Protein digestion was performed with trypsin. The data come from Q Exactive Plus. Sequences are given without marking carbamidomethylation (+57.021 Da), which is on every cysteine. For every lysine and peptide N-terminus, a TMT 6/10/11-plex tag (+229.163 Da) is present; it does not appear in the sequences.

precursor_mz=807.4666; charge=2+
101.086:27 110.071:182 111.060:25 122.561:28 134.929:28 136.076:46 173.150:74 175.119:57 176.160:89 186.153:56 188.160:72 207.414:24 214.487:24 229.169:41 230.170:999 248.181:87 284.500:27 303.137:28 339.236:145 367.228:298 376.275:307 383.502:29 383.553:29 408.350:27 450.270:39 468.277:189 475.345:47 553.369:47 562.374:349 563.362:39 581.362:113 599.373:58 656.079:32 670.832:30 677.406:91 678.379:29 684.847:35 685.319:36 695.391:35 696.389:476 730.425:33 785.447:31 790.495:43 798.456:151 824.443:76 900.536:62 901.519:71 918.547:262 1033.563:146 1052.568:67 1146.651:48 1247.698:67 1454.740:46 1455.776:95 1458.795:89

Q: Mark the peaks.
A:
376.28 → y1 +K
475.35 → y2 +V
562.37 → y3 +S
677.41 → y4 +D
790.50 → y5 +I
918.55 → y6 +Q
1033.56 → y7 +N[+0.9840]
1146.65 → y8 +L
1247.70 → y9 +T
367.23 → b1 +H
468.28 → b2 +T
581.36 → b3 +L
696.39 → b4 +N[+0.9840]
824.44 → b5 +Q
1052.57 → b7 +ID
900.54 → y6-H2O
901.52 → y6-NH3
450.27 → b2-H2O
678.38 → b4-H2O
339.24 → a1
553.37 → a3
798.46 → p-H2O++
110.07 → imm(H)
230.17 → cleaved tag

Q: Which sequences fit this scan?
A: HTLN[+0.9840]QIDSVK
Estimated probability: 99%
Alternatives: none close